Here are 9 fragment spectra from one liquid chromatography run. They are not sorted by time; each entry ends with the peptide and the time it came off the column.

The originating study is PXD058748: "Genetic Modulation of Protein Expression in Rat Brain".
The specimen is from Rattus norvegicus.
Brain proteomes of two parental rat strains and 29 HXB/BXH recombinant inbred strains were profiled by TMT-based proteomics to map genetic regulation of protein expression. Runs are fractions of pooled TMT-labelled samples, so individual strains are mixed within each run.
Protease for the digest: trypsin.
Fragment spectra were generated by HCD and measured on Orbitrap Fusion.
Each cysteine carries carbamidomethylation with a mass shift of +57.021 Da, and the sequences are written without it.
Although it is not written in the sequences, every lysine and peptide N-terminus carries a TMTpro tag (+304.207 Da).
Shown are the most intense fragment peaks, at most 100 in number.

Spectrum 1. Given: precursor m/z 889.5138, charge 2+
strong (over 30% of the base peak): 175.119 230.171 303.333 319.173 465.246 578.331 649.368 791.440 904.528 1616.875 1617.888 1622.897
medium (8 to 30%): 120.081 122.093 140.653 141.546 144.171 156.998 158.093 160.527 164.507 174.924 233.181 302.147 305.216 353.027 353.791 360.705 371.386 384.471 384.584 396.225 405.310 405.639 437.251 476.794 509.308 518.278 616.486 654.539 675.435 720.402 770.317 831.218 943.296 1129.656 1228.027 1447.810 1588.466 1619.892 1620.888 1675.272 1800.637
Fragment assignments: y1+ +R = 175.119, y3+ +SG = 319.173, y11+ = 1129.656, b1+ +C = 465.246, b2+ +L = 578.331, b3+ +A = 649.368, b4+ +A = 720.402, b5+ +A = 791.440, b6+ +L = 904.528, y1-NH3+ = 158.093, y3-NH3+ = 302.147, a1+ = 437.251, whole tag = 305.216
Proposed peptides:
1. CLAAALIVLTESGR - 0.99
RT (min): 112.8

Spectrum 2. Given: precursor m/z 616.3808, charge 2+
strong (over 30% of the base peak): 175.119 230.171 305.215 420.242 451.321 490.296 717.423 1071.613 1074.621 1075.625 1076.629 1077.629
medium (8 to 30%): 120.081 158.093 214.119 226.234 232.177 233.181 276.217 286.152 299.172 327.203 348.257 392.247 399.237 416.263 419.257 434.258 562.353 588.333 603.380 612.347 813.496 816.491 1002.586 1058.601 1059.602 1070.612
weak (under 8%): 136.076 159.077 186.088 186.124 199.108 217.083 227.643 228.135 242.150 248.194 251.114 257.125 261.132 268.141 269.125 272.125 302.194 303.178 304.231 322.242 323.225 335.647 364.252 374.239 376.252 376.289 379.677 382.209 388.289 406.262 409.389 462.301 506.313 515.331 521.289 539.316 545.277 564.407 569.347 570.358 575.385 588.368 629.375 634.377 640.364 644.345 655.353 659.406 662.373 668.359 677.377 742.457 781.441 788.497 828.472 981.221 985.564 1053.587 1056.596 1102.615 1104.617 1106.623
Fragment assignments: y1+ +R = 175.119, y2+ +Q = 303.178, y3+ +L = 416.263, y4+ +V = 515.331, y5+ +N = 629.375, y6+ +L = 742.457, y7+ +A = 813.496, b1+ +N = 419.257, b2+ +A = 490.296, b3+ +L = 603.380, b4+ +N = 717.423, b5+ +V = 816.491, y1-NH3+ = 158.093, y2-NH3+ = 286.152, y3-NH3+ = 399.237, y5-NH3+ = 612.347, a2+ = 462.301, a3+ = 575.385, a5+ = 788.497, int. ALN = 299.172, int. LNV = 327.203, whole tag = 305.215
Proposed peptides:
1. NALNVLQR - 0.90
RT (min): 82.4

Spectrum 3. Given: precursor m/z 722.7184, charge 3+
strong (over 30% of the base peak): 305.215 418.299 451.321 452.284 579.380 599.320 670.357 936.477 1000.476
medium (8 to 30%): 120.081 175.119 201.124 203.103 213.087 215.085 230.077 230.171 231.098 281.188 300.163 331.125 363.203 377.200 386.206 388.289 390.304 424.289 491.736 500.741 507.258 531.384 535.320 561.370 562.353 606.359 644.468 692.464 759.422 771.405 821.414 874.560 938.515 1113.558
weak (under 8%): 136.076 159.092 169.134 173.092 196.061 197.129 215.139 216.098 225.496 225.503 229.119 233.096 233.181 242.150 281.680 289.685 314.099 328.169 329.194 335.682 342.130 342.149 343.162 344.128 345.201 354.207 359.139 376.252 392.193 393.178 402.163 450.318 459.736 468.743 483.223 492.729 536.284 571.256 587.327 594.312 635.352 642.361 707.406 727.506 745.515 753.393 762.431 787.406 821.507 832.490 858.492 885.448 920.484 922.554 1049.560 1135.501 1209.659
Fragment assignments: y1+ +K = 451.321, y2+ +Q = 579.380, y3+ +L = 692.464, y4+ +E = 821.507, y5+ +T = 922.554, b1+ +F = 452.284, b2+ +M(ox) = 599.320, b3+ +A = 670.357, b4+ +T = 771.405, b5+ +N = 885.448, b6+ +D = 1000.476, b7+ +L = 1113.558, y2-H2O+ = 561.370, y2-NH3+ = 562.353, y2-NH3++ = 281.680, b2-CH4SO+ = 535.320, b3-CH4SO+ = 606.359, b4-CH4SO+ = 707.406, b4-H2O+ = 753.393, b6-CH4SO+ = 936.477, b7-CH4SO+ = 1049.560, a1+ = 424.289, a3+ = 642.361, int. TND = 331.125, int. NDL = 343.162, int. ATND = 402.163, imm(F) = 120.081, whole tag = 305.215
Proposed peptides:
1. FM(ox)ATNDLMTELQK - 0.99
RT (min): 104.8

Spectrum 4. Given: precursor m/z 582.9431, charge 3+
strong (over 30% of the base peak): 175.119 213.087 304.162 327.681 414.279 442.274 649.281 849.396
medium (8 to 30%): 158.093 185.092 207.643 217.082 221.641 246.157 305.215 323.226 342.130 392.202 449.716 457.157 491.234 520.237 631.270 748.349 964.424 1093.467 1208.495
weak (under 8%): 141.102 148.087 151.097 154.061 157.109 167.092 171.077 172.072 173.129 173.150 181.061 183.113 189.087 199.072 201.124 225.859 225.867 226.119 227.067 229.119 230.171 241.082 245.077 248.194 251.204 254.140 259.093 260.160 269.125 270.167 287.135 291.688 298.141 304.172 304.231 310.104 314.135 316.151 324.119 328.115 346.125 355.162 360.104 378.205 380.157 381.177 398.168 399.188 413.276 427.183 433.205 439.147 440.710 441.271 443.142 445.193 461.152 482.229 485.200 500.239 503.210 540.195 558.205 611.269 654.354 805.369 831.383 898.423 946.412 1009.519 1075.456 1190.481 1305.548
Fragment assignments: y1+ +R = 175.119, y2+ +E = 304.162, y3+ +E = 433.205, y4+ +S = 520.237, y5+ +E = 649.281, y6+ +V = 748.349, y7+ +T = 849.396, y8+ +D = 964.424, y9+ +E = 1093.467, y10+ +D = 1208.495, y11+ +P = 1305.548, b1+ +H = 442.274, b1++ = 221.641, b2++ +P = 270.167, b3+ +D = 654.354, b3++ = 327.681, b4++ +E = 392.202, b5+ +D = 898.423, b5++ = 449.716, b6++ +T = 500.239, y1-H2O+ = 157.109, y1-NH3+ = 158.093, y2-NH3+ = 287.135, y4-NH3+ = 503.210, y5-H2O+ = 631.270, y7-H2O+ = 831.383, y8-H2O+ = 946.412, y9-H2O+ = 1075.456, y10-H2O+ = 1190.481, b5-H2O++ = 440.710, b6-H2O++ = 491.234, a1+ = 414.279, int. TV-CO = 173.129, int. TV-H2O = 183.113, int. PD-CO = 185.092, int. DT-CO = 189.087, int. DT-H2O = 199.072, int. TV = 201.124, int. PD = 213.087, int. DT = 217.082, int. DE-H2O = 227.067, int. VE = 229.119, int. EE-H2O = 241.082, int. DE = 245.077, int. EE = 259.093, int. DTV-H2O = 298.141, int. DTV = 316.151, int. PDE-H2O = 324.119, int. EDT-H2O = 328.115, int. PDE = 342.130, int. EDT = 346.125, int. DED = 360.104, int. EDTV = 445.193, int. PDED = 457.157, int. DEDT = 461.152, int. PDEDT = 558.205, whole tag = 305.215
Proposed peptides:
1. HPDEDTVESEER - 0.99
RT (min): 29.4

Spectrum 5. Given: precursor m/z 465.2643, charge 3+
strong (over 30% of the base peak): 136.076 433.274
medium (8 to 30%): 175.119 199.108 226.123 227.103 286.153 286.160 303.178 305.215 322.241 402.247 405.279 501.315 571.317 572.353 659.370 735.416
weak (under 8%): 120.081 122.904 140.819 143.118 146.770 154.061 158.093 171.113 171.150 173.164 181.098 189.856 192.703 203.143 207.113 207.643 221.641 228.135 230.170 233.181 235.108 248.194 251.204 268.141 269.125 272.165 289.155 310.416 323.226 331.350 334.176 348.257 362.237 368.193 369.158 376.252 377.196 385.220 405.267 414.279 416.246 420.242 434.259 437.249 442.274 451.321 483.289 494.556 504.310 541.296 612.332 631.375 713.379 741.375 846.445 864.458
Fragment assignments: y1+ +R = 175.119, y2+ +Q = 303.178, y3+ +V = 402.247, y4+ +V = 501.315, y5+ +A = 572.353, y6+ +Y = 735.416, y7+ +E = 864.458, b1+ +Q = 433.274, b3+ +PE = 659.370, y1-NH3+ = 158.093, y2-NH3+ = 286.153, y3-NH3+ = 385.220, y7-H2O+ = 846.445, a1+ = 405.279, a3+ = 631.375, int. AV-CO = 143.118, int. AV = 171.113, int. PE-CO = 199.108, int. YA-CO = 207.113, int. PE = 227.103, int. VQ = 228.135, int. YA = 235.108, int. YAV = 334.176, imm(Y) = 136.076, whole tag = 305.215
Proposed peptides:
1. QPEYAVVQR - 0.99
RT (min): 59.5

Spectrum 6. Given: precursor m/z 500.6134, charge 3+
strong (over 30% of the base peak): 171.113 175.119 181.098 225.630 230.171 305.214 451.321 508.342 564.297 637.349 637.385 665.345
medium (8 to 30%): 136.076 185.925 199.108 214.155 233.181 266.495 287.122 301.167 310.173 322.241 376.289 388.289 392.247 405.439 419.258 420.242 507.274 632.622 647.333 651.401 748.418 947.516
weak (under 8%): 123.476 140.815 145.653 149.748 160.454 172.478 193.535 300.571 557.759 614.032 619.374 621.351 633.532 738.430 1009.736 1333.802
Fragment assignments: y1+ +K = 451.321, y2+ +G = 508.342, y3+ +E = 637.385, y4+ +T = 738.430, b1+ +S = 392.247, b2+ +D = 507.274, b3+ +G = 564.297, b4+ +T = 665.345, y3-H2O+ = 619.374, b4-H2O+ = 647.333, a4+ = 637.349, whole tag = 305.214
Proposed peptides:
1. SDGTPTEGK - 0.99
RT (min): 42.0

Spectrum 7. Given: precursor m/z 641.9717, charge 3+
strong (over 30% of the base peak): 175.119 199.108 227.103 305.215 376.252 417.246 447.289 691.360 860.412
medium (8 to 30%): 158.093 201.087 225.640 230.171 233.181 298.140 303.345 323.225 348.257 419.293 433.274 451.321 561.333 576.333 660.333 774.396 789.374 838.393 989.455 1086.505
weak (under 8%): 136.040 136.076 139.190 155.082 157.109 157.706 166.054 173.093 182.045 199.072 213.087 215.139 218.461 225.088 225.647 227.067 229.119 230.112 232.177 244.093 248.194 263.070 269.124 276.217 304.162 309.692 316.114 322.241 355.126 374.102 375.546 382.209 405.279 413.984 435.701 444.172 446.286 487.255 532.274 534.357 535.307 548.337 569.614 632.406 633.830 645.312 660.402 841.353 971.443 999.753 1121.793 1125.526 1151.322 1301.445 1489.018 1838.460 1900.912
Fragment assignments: y1+ +R = 175.119, y2+ +E = 304.162, y3+ +L = 417.246, y4+ +D = 532.274, y5+ +Q = 660.333, y6+ +E = 789.374, y7+ +A = 860.412, y8+ +E = 989.455, y9+ +P = 1086.505, b1+ +A = 376.252, b2+ +A = 447.289, b3+ +E = 576.333, b4+ +D = 691.360, b5+ +M(ox) = 838.393, y1-H2O+ = 157.109, y1-NH3+ = 158.093, y8-H2O+ = 971.443, b5-CH4SO+ = 774.396, a1+ = 348.257, a2+ = 419.293, a3+ = 548.337, int. AE-CO = 173.093, int. PE-CO = 199.108, int. AE = 201.087, int. PE = 227.103, int. DL = 229.119, int. QD = 244.093, int. DM(ox) = 263.070, int. PEA = 298.140, int. AED = 316.114, int. AEQD = 444.172, whole tag = 305.215
Proposed peptides:
1. AAEDM(ox)PEAEQDLER - 0.99
RT (min): 58.2

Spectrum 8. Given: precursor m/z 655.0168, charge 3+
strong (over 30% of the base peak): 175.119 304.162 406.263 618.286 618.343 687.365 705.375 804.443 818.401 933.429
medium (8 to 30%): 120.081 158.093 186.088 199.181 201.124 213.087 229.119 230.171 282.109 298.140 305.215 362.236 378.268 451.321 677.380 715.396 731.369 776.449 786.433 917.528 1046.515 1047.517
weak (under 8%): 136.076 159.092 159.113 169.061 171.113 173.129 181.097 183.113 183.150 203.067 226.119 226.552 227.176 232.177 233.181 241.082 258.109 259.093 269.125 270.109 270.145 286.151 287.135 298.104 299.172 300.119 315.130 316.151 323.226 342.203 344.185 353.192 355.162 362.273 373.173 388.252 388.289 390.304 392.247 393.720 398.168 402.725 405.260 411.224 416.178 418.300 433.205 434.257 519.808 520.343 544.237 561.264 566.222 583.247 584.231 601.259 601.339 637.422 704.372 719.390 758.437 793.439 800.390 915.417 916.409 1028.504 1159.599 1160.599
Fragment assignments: y1+ +R = 175.119, y2+ +E = 304.162, y3+ +E = 433.205, y4+ +Q = 561.264, y5+ +G = 618.286, y6+ +L = 731.369, y7+ +S = 818.401, y8+ +D = 933.429, y9+ +I = 1046.515, y10+ +I = 1159.599, b1+ +T = 406.263, b3+ +PD = 618.343, b4+ +S = 705.375, b5+ +V = 804.443, b6+ +I = 917.528, y1-NH3+ = 158.093, y2-H2O+ = 286.151, y2-NH3+ = 287.135, y3-NH3+ = 416.178, y4-NH3+ = 544.237, y5-NH3+ = 601.259, y7-H2O+ = 800.390, y8-H2O+ = 915.417, y8-NH3+ = 916.409, y9-H2O+ = 1028.504, b4-H2O+ = 687.365, b5-H2O+ = 786.433, a1+ = 378.268, a4+ = 677.380, a5+ = 776.449, int. LG = 171.113, int. SL-CO = 173.129, int. SL-H2O = 183.113, int. GQ = 186.088, int. II-CO = 199.181, int. SL = 201.124, int. DS = 203.067, int. PD = 213.087, int. II = 227.176, int. ID = 229.119, int. EE-H2O = 241.082, int. QE = 258.109, int. EE = 259.093, int. PDS-H2O = 282.109, int. IDS-H2O = 298.140, int. LGQ = 299.172, int. PDS = 300.119, int. GQE = 315.130, int. IDS = 316.151, int. IID = 342.203, int. DSLG = 373.173, whole tag = 305.215, y9+ 13C = 1047.517
Proposed peptides:
1. TPDSVIIDSLGQEER - 0.99
RT (min): 101.6

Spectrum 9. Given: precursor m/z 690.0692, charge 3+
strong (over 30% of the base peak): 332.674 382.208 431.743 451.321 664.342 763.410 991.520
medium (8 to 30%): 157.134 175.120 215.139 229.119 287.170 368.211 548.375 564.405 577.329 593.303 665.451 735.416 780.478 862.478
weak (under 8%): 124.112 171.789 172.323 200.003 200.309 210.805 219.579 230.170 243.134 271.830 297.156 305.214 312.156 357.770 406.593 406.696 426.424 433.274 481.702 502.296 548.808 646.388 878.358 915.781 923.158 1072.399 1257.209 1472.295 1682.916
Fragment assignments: y1+ +K = 451.321, y2+ +I = 564.405, y3+ +T = 665.451, y4+ +D = 780.478, b1+ +Q = 433.274, b2+ +C = 593.303, b3+ +A = 664.342, b4+ +V = 763.410, b5+ +V = 862.478, b6+ +E = 991.520, a4+ = 735.416, int. TI = 215.139, int. VE = 229.119, int. EL = 243.134, whole tag = 305.214
Proposed peptides:
1. QCAVVELALDTIK - 0.99
RT (min): 110.7